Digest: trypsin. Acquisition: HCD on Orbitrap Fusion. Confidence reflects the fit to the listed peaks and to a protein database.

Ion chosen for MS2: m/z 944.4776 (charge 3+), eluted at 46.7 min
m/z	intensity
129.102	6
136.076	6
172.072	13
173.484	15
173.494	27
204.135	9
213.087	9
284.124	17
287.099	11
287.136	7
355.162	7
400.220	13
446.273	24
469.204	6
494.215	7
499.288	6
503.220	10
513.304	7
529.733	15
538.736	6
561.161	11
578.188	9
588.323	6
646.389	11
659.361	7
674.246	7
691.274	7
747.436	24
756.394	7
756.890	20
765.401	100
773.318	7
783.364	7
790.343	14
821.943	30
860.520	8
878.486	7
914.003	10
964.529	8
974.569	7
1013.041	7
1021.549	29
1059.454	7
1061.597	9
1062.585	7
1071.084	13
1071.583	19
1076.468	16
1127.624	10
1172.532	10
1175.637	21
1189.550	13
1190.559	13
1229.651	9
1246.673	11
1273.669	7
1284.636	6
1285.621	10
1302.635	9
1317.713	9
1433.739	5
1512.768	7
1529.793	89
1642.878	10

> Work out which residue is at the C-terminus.
Lysine (K).

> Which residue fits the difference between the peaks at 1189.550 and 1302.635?
The spacing comes out at 113.085. That corresponds to leucine or isoleucine (L/I), residue mass 113.084.

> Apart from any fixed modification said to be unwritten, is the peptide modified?
Yes, this peptide carries oxidation on M6.

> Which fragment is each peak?
204.135 y2; 446.273 y5; 646.389 y7; 747.436 y8; 860.520 y9; 974.569 y10; 1061.597 y11; 1175.637 y12; 588.323 y12^2+; 1246.673 y13; 1317.713 y14; 659.361 y14^2+; 1529.793 y16; 765.401 y16^2+; 1642.878 y17; 821.943 y17^2+; 878.486 y18^2+; 914.003 y19^2+; 964.529 y20^2+; 1021.549 y21^2+; 1071.084 y22^2+; 1127.624 y23^2+; 1229.651 y25^2+; 172.072 b2; 287.099 b3; 578.188 b6; 691.274 b7; 790.343 b8; 1076.468 b11; 1189.550 b12; 1302.635 b13; 129.102 y1-18; 1512.768 y16-17; 756.394 y16-18^2+; 756.890 y16-17^2+; 1013.041 y21-17^2+; 561.161 b6-17; 674.246 b7-17; 773.318 b8-17; 1172.532 b12-17; 1284.636 b13-18; 1285.621 b13-17; 213.087 int PD; 284.124 int PDA; 287.136 int NTA; 355.162 int PDAA; 400.220 int NTAL; 469.204 int PDAAN; 1071.583 y22^2+ isotope; 1190.559 b12 isotope

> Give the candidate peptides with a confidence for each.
{"NGDSGM[Oxidation]LVNTALLPDAANSNITSIGGKGK": "confident, 99%"}

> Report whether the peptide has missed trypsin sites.
1, located after K27.

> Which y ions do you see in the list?
y2, y5, y7, y8, y9, y10, y11, y12, y13, y14, y16, y17, y18, y19, y20, y21, y22, y23 and y25.

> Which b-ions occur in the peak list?
b2, b3, b6, b7, b8, b11, b12 and b13.

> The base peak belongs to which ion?
The peak at m/z 765.401 is assigned to y16^2+, which represents the last 16 residues (PDAANSNITSIGGKGK), charge 2+.